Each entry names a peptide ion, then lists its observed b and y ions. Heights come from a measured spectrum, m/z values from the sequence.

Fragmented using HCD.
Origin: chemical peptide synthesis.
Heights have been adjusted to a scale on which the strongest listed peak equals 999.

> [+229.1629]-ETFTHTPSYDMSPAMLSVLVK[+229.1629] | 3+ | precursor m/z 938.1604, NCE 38
Mz 376.276 | rel 999 | ion y1+
Mz 774.529 | rel 480 | ion y5+
Mz 588.428 | rel 460 | ion y3+
Mz 475.344 | rel 400 | ion y2+
Mz 704.833 | rel 370 | ion b10++
Mz 946.483 | rel 320 | ion b6+
Mz 708.377 | rel 300 | ion b4+
Mz 887.613 | rel 230 | ion y6+
Mz 687.497 | rel 210 | ion y4+
Mz 845.435 | rel 200 | ion b5+
Mz 813.869 | rel 140 | ion b12++
Mz 359.213 | rel 120 | ion b1+
Mz 473.745 | rel 120 | ion b6++
Mz 1186.743 | rel 120 | ion y9+
Mz 607.329 | rel 110 | ion b3+
Mz 897.914 | rel 110 | ion b14++
Mz 460.260 | rel 100 | ion b2+
Mz 770.353 | rel 80 | ion b11++
Mz 423.221 | rel 70 | ion b5++
Mz 1018.653 | rel 70 | ion y7+

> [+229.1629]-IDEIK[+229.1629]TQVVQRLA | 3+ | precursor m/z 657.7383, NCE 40
Mz 643.890 | rel 999 | ion b7++
Mz 693.424 | rel 879 | ion b8++
Mz 458.281 | rel 786 | ion b2+
Mz 529.337 | rel 466 | ion b5++
Mz 587.324 | rel 440 | ion b3+
Mz 757.467 | rel 440 | ion y11++
Mz 814.980 | rel 426 | ion y12++
Mz 742.958 | rel 386 | ion b9++
Mz 343.254 | rel 320 | ion b1+
Mz 806.987 | rel 293 | ion b10++
Mz 579.860 | rel 280 | ion b6++
Mz 692.945 | rel 280 | ion y10++
Mz 914.542 | rel 280 | ion y8+
Mz 636.404 | rel 213 | ion y9++
Mz 586.367 | rel 200 | ion y5+
Mz 685.436 | rel 186 | ion y6+
Mz 700.408 | rel 160 | ion b4+
Mz 487.299 | rel 146 | ion y4+
Mz 203.139 | rel 133 | ion y2+
Mz 813.494 | rel 133 | ion y7+
Mz 359.240 | rel 120 | ion y3+
Mz 1158.714 | rel 93 | ion b6+
Mz 1271.800 | rel 67 | ion y9+

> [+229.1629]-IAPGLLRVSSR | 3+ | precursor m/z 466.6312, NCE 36
Mz 568.366 | rel 999 | ion b4+
Mz 414.291 | rel 619 | ion b2+
Mz 681.450 | rel 619 | ion b5+
Mz 528.320 | rel 599 | ion y10++
Mz 175.119 | rel 559 | ion y1+
Mz 448.251 | rel 519 | ion y4+
Mz 492.801 | rel 420 | ion y9++
Mz 343.254 | rel 320 | ion b1+
Mz 612.387 | rel 240 | ion b10++
Mz 349.183 | rel 220 | ion y3+
Mz 475.821 | rel 180 | ion b7++
Mz 568.871 | rel 100 | ion b9++
Mz 794.534 | rel 80 | ion b6+
Mz 984.595 | rel 80 | ion y9+
Mz 262.151 | rel 60 | ion y2+
Mz 444.275 | rel 60 | ion y8++
Mz 525.355 | rel 60 | ion b8++
Mz 359.222 | rel 40 | ion y6++
Mz 415.764 | rel 40 | ion y7++
Mz 511.344 | rel 40 | ion b3+
Mz 302.680 | rel 20 | ion y5++
Mz 604.353 | rel 20 | ion y5+

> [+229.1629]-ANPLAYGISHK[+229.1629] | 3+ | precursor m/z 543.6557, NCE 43
Mz 415.250 | rel 999 | ion b2+
Mz 376.276 | rel 589 | ion y1+
Mz 696.424 | rel 350 | ion b5+
Mz 600.367 | rel 280 | ion y3+
Mz 625.387 | rel 280 | ion b4+
Mz 257.171 | rel 220 | ion y2++
Mz 513.335 | rel 210 | ion y2+
Mz 916.509 | rel 120 | ion b7+
Mz 300.687 | rel 110 | ion y3++
Mz 512.303 | rel 100 | ion b3+
Mz 301.207 | rel 90 | ion b1+
Mz 770.472 | rel 80 | ion y5+
Mz 859.488 | rel 60 | ion b6+
Mz 385.740 | rel 30 | ion y5++
Mz 713.451 | rel 30 | ion y4+
Mz 933.536 | rel 30 | ion y6+
Mz 1004.573 | rel 30 | ion y7+
Mz 467.271 | rel 10 | ion y6++

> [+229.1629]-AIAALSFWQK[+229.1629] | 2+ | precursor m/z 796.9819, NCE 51
Mz 301.207 | rel 999 | ion b1+
Mz 485.328 | rel 589 | ion b3+
Mz 414.291 | rel 569 | ion b2+
Mz 556.366 | rel 360 | ion b4+
Mz 376.276 | rel 130 | ion y1+
Mz 669.450 | rel 90 | ion b5+
Mz 504.334 | rel 60 | ion y2+
Mz 756.482 | rel 30 | ion b6+
Mz 690.414 | rel 20 | ion y3+

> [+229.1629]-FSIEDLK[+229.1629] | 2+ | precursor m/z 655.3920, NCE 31
Mz 489.360 | rel 999 | ion y2+
Mz 821.424 | rel 919 | ion b5+
Mz 933.545 | rel 410 | ion y6+
Mz 377.239 | rel 300 | ion b1+
Mz 733.429 | rel 220 | ion y4+
Mz 464.271 | rel 200 | ion b2+
Mz 604.387 | rel 200 | ion y3+
Mz 376.276 | rel 180 | ion y1+
Mz 706.397 | rel 180 | ion b4+
Mz 934.508 | rel 170 | ion b6+
Mz 577.355 | rel 160 | ion b3+
Mz 846.513 | rel 140 | ion y5+

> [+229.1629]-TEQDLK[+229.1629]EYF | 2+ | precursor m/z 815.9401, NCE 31
Mz 816.430 | rel 999 | ion b5+
Mz 815.450 | rel 230 | ion y4+
Mz 703.346 | rel 90 | ion b4+
Mz 651.869 | rel 80 | ion b7++
Mz 928.534 | rel 70 | ion y5+
Mz 733.401 | rel 60 | ion b8++
Mz 587.348 | rel 30 | ion b6++
Mz 331.218 | rel 20 | ion b1+
Mz 460.260 | rel 20 | ion b2+
Mz 1171.620 | rel 20 | ion y7+
Mz 1300.662 | rel 20 | ion y8+
Mz 588.319 | rel 10 | ion b3+
Mz 1043.561 | rel 10 | ion y6+

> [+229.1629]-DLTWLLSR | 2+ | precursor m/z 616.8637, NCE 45
Mz 175.119 | rel 999 | ion y1+
Mz 559.329 | rel 929 | ion b3+
Mz 345.197 | rel 739 | ion b1+
Mz 745.408 | rel 599 | ion b4+
Mz 458.281 | rel 360 | ion b2+
Mz 888.530 | rel 330 | ion y7+
Mz 858.492 | rel 230 | ion b5+
Mz 262.151 | rel 140 | ion y2+
Mz 674.398 | rel 140 | ion y5+
Mz 375.235 | rel 100 | ion y3+
Mz 488.319 | rel 90 | ion y4+
Mz 775.446 | rel 80 | ion y6+